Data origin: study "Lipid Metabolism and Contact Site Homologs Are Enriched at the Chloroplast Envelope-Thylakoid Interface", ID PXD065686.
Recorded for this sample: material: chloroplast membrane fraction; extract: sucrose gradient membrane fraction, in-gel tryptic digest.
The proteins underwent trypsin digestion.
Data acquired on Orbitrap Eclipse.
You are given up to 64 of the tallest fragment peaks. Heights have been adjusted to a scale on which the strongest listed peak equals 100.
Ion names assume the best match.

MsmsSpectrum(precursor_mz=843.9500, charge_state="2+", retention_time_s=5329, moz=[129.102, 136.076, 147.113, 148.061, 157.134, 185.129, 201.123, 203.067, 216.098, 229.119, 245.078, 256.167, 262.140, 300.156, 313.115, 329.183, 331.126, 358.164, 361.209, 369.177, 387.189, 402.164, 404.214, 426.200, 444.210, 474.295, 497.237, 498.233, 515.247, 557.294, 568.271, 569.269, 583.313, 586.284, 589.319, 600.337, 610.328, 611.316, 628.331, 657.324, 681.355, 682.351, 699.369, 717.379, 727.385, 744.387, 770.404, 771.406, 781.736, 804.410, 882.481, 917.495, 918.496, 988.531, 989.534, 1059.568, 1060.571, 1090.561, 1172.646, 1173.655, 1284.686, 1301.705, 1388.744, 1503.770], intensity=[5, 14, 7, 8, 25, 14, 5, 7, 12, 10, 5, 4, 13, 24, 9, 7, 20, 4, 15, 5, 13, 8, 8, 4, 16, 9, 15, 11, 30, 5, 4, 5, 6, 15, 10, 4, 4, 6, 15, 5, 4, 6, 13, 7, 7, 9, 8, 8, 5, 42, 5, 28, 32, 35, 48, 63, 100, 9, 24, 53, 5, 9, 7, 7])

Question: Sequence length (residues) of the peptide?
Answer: Number of residues: 16.

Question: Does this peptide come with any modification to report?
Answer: The answer is yes: deamidation on N15.

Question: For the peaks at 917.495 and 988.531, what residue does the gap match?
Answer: The residue mass of alanine (A) is 71.037, which matches the gap of 71.036.

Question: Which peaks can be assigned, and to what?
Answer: 147.113 (y1 +K), 262.140 (y2 +N[+0.9840]), 361.209 (y3 +V), 474.295 (y4 +I), 589.319 (y5 +D), 717.379 (y6 +Q), 804.410 (y7 +S), 917.495 (y8 +L), 988.531 (y9 +A), 1059.568 (y10 +A), 1172.646 (y11 +I), 185.129 (b2 +AL), 300.156 (b3 +D), 387.189 (b4 +S), 515.247 (b5 +Q), 628.331 (b6 +I), 699.369 (b7 +A), 770.404 (b8 +A), 129.102 (y1-H2O), 369.177 (b4-H2O), 497.237 (b5-H2O), 681.355 (b7-H2O), 157.134 (a2), 600.337 (a6), 201.123 (LS internal), 203.067 (DS internal), 216.098 (SQ internal), 229.119 (LD internal), 256.167 (IAA internal), 313.115 (DSQ-H2O internal), 329.183 (SQI internal), 331.126 (DSQ internal), 444.210 (LDSQ internal), 918.496 (y8 M+1)

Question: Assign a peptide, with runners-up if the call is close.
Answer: ALDSQIAALSQDIVN[+0.9840]K
Posterior probability: 99%